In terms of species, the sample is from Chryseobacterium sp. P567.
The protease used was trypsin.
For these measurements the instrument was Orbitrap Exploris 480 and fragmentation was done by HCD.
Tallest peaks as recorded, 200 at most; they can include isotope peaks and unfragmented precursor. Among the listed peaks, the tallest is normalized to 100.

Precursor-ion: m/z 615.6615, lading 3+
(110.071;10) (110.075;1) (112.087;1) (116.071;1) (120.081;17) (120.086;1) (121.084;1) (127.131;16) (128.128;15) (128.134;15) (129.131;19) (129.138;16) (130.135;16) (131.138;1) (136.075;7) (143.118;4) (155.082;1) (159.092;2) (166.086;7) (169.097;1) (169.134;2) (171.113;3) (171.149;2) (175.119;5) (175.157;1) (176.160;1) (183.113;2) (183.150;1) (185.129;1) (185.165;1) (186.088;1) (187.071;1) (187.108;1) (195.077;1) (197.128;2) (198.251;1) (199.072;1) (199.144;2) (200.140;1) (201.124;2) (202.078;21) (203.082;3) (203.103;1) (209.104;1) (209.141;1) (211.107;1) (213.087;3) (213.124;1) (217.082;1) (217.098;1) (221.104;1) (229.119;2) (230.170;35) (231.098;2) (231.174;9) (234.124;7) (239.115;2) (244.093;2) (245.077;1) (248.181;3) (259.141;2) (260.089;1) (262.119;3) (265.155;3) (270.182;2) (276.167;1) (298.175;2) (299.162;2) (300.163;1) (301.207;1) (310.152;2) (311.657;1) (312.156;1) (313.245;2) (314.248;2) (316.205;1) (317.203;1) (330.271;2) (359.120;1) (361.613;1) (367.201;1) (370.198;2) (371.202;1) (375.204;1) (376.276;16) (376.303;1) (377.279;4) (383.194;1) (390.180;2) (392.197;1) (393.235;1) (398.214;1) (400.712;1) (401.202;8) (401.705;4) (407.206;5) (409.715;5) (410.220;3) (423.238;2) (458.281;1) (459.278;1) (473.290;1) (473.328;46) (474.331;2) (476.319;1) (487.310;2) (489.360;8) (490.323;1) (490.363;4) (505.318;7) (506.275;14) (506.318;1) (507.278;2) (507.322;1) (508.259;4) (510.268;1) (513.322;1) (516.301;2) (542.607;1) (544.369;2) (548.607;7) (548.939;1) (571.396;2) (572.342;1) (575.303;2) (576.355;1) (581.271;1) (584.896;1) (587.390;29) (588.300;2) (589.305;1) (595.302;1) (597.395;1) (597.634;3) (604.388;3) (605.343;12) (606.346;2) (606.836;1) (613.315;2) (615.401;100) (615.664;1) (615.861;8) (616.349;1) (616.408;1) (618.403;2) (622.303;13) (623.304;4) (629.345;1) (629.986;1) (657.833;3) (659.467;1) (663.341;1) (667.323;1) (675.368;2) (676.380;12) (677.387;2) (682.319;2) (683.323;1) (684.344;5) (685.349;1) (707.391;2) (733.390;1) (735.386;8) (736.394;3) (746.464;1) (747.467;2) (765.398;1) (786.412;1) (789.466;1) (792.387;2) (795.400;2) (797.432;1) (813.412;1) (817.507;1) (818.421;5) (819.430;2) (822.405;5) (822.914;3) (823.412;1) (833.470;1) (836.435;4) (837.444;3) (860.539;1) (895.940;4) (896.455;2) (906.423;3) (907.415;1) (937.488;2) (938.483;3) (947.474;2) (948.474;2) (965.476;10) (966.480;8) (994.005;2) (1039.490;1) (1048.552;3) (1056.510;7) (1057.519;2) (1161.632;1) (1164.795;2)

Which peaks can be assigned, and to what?
y1 at 175.119, y2 at 276.167, y3 at 407.206, y4 at 506.275, y5 at 605.343, y6 at 676.380, y7 at 789.466, y10 at 1048.552, y11 at 1161.632, b2 at 262.119, b3 at 375.204, b5 at 613.315, b6 at 684.344, b7 at 797.432, b10 at 1056.510, y2-NH3 at 259.141, y3-NH3 at 390.180, b5-H2O at 595.302, b6-NH3 at 667.323, b10-NH3 at 1039.490, a2 at 234.124, prec+++ at 615.664, internal SGD at 260.089, internal AVV at 270.182, internal THA at 310.152, internal ITHA at 423.238, immonium H at 110.071, immonium R-NH3 at 112.087, immonium F at 120.081, tag reporter at 127.131, tag reporter at 128.128, tag reporter at 128.134, tag reporter at 129.131, tag reporter at 129.138, tag reporter at 130.135, tag reporter at 131.138, immonium F 13C at 121.084, y4 13C at 507.278, y5 13C at 606.346, y6 13C at 677.387, b6 13C at 685.349, b10 13C at 1057.519

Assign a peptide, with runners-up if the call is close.
1. NFITHAISGDIAVVMTR [99%]

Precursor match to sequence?
The deviation from the calculated m/z of 615.6611 is +0.7 ppm.

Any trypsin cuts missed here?
Count: 0.

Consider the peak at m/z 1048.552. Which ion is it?
m/z 1048.552 is labelled y10, which refers to the last 10 residues (SGDIAVVMTR), charge 1+.